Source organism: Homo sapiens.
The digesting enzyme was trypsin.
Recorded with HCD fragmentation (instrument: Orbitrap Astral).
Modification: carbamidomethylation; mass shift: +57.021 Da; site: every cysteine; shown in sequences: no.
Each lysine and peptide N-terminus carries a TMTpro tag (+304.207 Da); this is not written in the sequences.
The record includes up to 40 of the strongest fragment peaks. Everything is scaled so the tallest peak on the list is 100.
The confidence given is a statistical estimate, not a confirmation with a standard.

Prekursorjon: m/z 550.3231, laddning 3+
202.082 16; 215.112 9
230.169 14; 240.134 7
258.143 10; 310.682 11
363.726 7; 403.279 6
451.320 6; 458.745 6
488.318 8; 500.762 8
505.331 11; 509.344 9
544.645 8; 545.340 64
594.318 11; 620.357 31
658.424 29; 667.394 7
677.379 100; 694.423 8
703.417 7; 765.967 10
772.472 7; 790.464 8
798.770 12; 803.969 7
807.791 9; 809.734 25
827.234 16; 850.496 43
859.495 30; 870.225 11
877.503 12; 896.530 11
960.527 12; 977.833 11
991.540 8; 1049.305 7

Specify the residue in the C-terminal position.
Arginine (R)

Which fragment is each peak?
y4 488.318, y5 545.340, y6 658.424, y7 772.472, y8 859.495, b2 505.331, b3 620.357, b4 677.379, b5 790.464, b6 877.503, b7 991.540, precursor-17^3 544.645, internal-SN 202.082, internal-GIS-18 240.134, internal-GIS 258.143

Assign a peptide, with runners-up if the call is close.
SLDGISNIGSIIR
Est. probability: 0.99

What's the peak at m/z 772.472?
The peak at m/z 772.472 belongs to y7, i.e. the last 7 residues (NIGSIIR), charge 1+.